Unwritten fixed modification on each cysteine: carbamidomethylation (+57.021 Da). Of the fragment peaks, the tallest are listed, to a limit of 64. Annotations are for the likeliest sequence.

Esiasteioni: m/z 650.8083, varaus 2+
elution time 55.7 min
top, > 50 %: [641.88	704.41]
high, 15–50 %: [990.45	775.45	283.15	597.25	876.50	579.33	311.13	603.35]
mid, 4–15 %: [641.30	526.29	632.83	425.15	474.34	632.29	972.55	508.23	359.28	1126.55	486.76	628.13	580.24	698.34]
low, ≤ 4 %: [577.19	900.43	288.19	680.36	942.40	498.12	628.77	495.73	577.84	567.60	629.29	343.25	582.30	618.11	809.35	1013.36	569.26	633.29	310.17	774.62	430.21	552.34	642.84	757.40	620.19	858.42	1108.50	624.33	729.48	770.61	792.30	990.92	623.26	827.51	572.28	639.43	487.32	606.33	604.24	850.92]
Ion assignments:
a(2)+ 283.15
y(2)+ 288.19
b(2)+ 311.13
y(3)+ 359.28
b(3)+ 425.15
y(4)+ 474.34
b(4)-H2O+ 508.23
b(4)+ 526.29
a(5)+ 569.26
b(5)-H2O+ 579.33
b(5)+ 597.25
y(5)+ 603.35
y(5)+ M+1 604.24
precursor-H2O++ 641.88
b(6)-H2O+ 680.36
b(6)+ 698.34
y(6)+ 704.41
y(7)+ 775.45
b(7)-H2O+ 809.35
y(8)+ 876.50
b(8)+ 942.40
y(9)-H2O+ 972.55
y(9)+ 990.45
b(9)+ 1013.36
b(10)+ 1126.55
Match: FYNTATEDAIR, 99%
Modifications: none
Calculated mass: 1299.6095 Da
Share of listed intensity explained: 80%
Cleavages seen: 9 of 10
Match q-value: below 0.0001
Protein: EF-hand domain-containing protein (AB1Y20_003369, A0AB34JBD5)
Organism: Prymnesium parvum
Residues whose order the peaks leave open: F1-Y2

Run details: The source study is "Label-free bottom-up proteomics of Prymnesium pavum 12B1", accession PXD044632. The analysed material came from Prymnesium parvum. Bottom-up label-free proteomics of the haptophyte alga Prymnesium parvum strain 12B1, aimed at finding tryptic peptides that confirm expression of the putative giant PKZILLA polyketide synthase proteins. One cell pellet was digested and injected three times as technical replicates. Conditions of this sample: strain: 12B1; material: lyophilized cell pellet; extract: tryptic peptides (urea/SDS lysate). The sample was digested using trypsin. Fragmentation was carried out by CID, with Orbitrap Fusion as the instrument. Low-resolution MS/MS; allow 0.5 m/z on fragment masses.